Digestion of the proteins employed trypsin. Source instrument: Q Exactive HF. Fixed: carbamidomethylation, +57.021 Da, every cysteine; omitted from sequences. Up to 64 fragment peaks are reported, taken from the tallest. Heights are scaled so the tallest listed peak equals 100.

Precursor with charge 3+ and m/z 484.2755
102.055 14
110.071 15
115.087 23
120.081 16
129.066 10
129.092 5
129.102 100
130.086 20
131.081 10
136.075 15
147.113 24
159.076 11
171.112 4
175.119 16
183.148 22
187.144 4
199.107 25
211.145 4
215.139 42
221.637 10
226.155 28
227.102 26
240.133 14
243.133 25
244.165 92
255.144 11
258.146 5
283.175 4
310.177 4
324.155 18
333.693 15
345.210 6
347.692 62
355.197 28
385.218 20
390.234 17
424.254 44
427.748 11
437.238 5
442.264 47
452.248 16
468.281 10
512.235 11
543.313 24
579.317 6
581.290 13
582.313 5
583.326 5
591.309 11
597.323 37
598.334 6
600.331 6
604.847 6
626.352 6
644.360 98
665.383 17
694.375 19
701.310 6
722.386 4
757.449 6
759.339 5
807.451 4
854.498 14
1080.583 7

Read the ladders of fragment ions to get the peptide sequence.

The uncharged mass of the precursor at m/z 484.2755 (3+) is 1449.805 Da.

The y ions, taken from the C-terminus, build up from water plus a proton (19.018):
y1 147.113: +128.095 = K
y2 244.165: +97.052 = P
y3 345.210: +101.045 = T
y4 442.264: +97.054 = P
y5 543.313: +101.049 = T
y6 644.360: +101.047 = T
y7 757.449: +113.089 = L/I
y8 854.498: +97.049 = P
y10 1080.583: +226.085 = possibly E + P (order not shown)
Gap between the last y ion and the whole peptide (MH+): 370.23 = an unresolved gap

From the N-terminus, the b series, with one proton (1.007) as its origin:
b2 243.133: +242.126 = possibly E + L/I, or K + N (order not shown)
b4 468.281: +225.148 = possibly K + P (order not shown)
b5 597.323: +129.042 = E
b6 694.375: +97.052 = P
b7 807.451: +113.076 = L/I

From b 243.133, y 1080.583 and the neutral mass: 128.10 = K
From b 468.281, y 1080.583 and the neutral mass: 97.04 = P

Partial sequence: <242.126>KPEPLTTPTPK. Read L as L or I.

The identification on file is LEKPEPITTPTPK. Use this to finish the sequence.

Gap 242.126 -> LE (242.127)
The whole peptide comes to 1449.808 Da, against 1449.805 measured.

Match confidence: confident
Peaks accounted for:
y1+: 147.11
y2+: 244.17
y3+: 345.21
y4+: 442.26
y4++: 221.64
y5+: 543.31
y6+: 644.36
y7+: 757.45
y8+: 854.50
y8++: 427.75
y10+: 1080.58
y11++: 604.85
b2+: 243.13
b4+: 468.28
b5+: 597.32
b6+: 694.38
b6++: 347.69
b7+: 807.45
y1-H2O+: 129.10
y1-NH3+: 130.09
y2-H2O+: 226.16
y4-H2O+: 424.25
y6-H2O+: 626.35
b5-H2O+: 579.32
a2+: 215.14
internal TP-CO: 171.11
internal PI-CO: 183.15
internal TP: 199.11
internal PI: 211.15
internal PE: 227.10
internal EK-H2O: 240.13
internal EK: 258.15
internal PEP: 324.16
internal EKP: 355.20
internal PEPI: 437.24
internal KPEP: 452.25
imm(E): 102.06